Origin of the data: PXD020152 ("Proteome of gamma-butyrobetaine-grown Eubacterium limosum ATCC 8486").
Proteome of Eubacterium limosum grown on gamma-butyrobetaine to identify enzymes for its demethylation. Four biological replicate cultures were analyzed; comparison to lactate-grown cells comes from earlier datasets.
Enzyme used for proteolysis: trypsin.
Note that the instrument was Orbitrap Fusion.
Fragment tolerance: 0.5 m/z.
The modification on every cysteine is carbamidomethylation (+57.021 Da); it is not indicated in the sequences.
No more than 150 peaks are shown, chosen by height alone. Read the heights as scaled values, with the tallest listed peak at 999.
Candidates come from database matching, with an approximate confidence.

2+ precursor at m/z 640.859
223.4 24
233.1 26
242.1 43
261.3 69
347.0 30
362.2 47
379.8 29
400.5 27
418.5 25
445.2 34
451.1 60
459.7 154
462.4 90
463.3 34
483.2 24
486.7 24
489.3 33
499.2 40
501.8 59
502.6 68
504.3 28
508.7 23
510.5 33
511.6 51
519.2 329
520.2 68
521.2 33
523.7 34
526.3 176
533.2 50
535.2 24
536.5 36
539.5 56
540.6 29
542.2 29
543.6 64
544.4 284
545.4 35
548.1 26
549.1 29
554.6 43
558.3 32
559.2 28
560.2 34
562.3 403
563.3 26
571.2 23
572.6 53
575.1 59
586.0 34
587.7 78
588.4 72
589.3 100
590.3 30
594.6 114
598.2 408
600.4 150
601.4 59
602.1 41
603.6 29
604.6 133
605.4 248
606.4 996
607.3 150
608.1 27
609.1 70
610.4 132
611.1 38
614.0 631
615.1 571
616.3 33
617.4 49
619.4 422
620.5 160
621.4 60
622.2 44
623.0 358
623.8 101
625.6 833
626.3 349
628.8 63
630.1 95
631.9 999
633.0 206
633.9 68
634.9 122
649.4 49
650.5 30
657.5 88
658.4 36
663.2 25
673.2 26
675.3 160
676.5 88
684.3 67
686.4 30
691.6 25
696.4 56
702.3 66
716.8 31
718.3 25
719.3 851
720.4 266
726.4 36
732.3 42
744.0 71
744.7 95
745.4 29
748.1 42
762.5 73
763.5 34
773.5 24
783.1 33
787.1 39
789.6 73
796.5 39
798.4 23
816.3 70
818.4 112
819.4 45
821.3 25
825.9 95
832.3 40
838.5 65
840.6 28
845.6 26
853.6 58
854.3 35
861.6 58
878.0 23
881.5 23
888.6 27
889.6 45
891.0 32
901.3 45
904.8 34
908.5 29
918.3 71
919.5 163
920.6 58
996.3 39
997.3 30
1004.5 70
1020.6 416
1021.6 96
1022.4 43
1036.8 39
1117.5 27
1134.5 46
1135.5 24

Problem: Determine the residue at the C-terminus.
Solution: Lysine, i.e. K.

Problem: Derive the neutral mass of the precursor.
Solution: Take the m/z, subtract 1.00728, multiply what remains by 2, and you get 1279.703 Da.

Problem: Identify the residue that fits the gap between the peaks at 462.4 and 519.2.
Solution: The gap equals 56.8 and corresponds to glycine (G), which has a residue mass of 57.0.

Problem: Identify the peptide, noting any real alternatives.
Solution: FLTTVLSGDTVK
Chance of being right: 99%

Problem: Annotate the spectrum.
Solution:
* 462.4 = y4
* 519.2 = y5
* 606.4 = y6
* 719.3 = y7
* 818.4 = y8
* 919.5 = y9
* 1020.6 = y10
* 362.2 = b3
* 562.3 = b5
* 675.3 = b6
* 1134.5 = b11
* 589.3 = y6-17
* 544.4 = b5-18
* 233.1 = a2
* 631.9 = p-18^2
* 520.2 = y5+i
* 545.4 = b5-18+i
* 563.3 = b5+i
* 590.3 = y6-17+i
* 607.3 = y6+i
* 676.5 = b6+i
* 720.4 = y7+i
* 920.6 = y9+i
* 1021.6 = y10+i
* 1135.5 = b11+i

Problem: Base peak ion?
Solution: The ion p-18^2 gives the peak at m/z 631.9; it corresponds to the whole peptide after loss of water.

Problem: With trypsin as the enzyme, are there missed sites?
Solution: Zero.

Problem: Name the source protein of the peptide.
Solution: protein adenylyltransferase (B2M23_16575, A0AAC9W4L1), residues 249 to 260.